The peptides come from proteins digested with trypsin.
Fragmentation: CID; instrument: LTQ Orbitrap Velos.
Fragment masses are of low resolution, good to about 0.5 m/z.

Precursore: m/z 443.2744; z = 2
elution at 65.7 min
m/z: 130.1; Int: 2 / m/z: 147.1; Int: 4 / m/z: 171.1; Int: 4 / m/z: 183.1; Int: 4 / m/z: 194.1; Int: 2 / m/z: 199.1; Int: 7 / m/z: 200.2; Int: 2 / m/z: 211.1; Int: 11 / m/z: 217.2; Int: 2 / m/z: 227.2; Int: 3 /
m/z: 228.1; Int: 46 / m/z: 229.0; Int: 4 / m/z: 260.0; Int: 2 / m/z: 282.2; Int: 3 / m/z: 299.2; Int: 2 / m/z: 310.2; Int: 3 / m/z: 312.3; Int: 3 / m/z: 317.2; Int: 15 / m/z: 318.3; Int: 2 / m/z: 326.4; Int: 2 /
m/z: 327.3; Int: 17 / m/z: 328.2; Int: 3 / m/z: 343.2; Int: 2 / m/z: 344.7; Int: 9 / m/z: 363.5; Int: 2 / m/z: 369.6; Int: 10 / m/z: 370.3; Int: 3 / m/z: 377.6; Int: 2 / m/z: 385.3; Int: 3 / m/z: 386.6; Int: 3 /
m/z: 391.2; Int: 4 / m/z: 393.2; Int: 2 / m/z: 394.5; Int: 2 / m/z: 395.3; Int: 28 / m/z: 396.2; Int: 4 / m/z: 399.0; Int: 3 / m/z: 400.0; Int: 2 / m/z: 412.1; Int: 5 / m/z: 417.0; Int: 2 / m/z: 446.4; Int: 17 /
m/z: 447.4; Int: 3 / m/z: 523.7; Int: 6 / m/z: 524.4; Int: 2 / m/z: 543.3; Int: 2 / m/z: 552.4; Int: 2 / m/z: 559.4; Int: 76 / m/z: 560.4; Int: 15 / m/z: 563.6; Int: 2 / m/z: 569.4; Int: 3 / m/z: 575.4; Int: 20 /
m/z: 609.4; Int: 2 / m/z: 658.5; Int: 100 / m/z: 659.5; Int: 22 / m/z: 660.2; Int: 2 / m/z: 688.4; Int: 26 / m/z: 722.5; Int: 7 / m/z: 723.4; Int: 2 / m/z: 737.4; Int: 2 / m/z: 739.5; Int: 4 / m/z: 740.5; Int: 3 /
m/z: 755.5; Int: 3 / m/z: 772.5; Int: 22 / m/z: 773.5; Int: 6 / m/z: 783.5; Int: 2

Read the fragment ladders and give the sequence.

Charge 2+ and m/z 443.2744 put the neutral mass of the precursor at 884.534 Da.

From the C-terminus, the y series, with water plus one proton (19.018) as its origin:
y1 147.1: +128.1 = K/Q
y3 317.2: +170.1 = perhaps A + V, or G + L/I (order unknown)
y4 446.4: +129.2 = E
y5 559.4: +113.0 = L/I
y6 658.5: +99.1 = V
y7 772.5: +114.0 = N
Mass difference, last y ion to MH+: 113.0 = L/I

The b series is read from the N-terminus and starts from a proton (1.007):
b2 228.1: +227.1 = perhaps A + R, or K/Q + V, or L/I + N (order unknown)
b3 327.3: +99.2 = V
b5 569.4: +242.1 = perhaps E + L/I, or K/Q + N (order unknown)
b7 739.5: +170.1 = perhaps A + V, or G + L/I (order unknown)
From the last b ion to the whole peptide (MH+, less water): 128.0 = K/Q

Putting the steps together: LNVLE{170.1}(K/Q). This is not a full sequence. Read L as L or I.

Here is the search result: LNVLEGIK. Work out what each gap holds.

Gap 170.1 -> GI (170.106)
Its calculated mass is 884.533 Da, and the precursor gives 884.534.

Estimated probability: 99%
Matched peaks: 147.1 is y_1+, 317.2 is y_3+, 446.4 is y_4+, 559.4 is y_5+, 658.5 is y_6+, 772.5 is y_7+, 228.1 is b_2+, 327.3 is b_3+, 569.4 is b_5+, 739.5 is b_7+, 130.1 is y_1-NH3+, 755.5 is y_7-NH3+, 211.1 is b_2-NH3+, 310.2 is b_3-NH3+, 609.4 is b_6-NH3+, 722.5 is b_7-NH3+, 447.4 is y_4+ iso1, 560.4 is y_5+ iso1, 659.5 is y_6+ iso1, 723.4 is b_7-NH3+ iso1, 773.5 is y_7+ iso1